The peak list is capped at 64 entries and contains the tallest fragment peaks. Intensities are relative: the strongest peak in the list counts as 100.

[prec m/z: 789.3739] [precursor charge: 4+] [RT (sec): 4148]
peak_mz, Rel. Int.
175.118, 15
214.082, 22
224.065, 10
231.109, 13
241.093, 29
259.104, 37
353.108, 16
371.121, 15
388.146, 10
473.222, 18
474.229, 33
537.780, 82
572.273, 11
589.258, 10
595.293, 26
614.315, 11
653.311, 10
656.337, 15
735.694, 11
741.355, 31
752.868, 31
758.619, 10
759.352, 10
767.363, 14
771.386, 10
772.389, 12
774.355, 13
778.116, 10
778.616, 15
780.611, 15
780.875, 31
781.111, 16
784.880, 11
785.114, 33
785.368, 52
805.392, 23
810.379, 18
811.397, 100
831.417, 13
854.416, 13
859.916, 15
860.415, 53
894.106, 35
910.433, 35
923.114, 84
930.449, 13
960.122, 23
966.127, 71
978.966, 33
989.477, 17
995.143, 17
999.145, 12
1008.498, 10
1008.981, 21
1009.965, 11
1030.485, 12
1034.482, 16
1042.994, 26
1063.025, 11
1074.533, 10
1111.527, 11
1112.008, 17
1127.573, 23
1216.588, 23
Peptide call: (cam)-NSESTFPLHQHTVDSLDDERPSIETSR
P(correct): 75%
Competing matches: nothing close
Observed mass: 3153.466 Da
Assignments:
ion	m/z
y1+	175.12
a2+	231.11
b2-H2O+	241.09
b2+	259.10
b3-NH3+	371.12
b3+	388.15
y4-H2O+	474.23
y9++	537.78
y10++	595.29
y19+++	741.36
y13++	752.87
b13-H2O++	759.35
y7-NH3+	772.39
p-H2O++++	784.88
p-NH3++++	785.11
p-NH3++++ isotope	785.37
y14++	810.38
y21+++	811.40
y15++	859.92
y22+++	860.42
y23+++	894.11
y16++	910.43
y24+++	923.11
y25+++	966.13
y17++	978.97
y26+++	995.14
y18-NH3++	1034.48
y18++	1042.99
y19++	1111.53
y21++	1216.59

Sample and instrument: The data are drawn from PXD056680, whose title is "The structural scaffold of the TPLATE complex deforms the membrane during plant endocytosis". organism=Arabidopsis thaliana. Protease used: trypsin.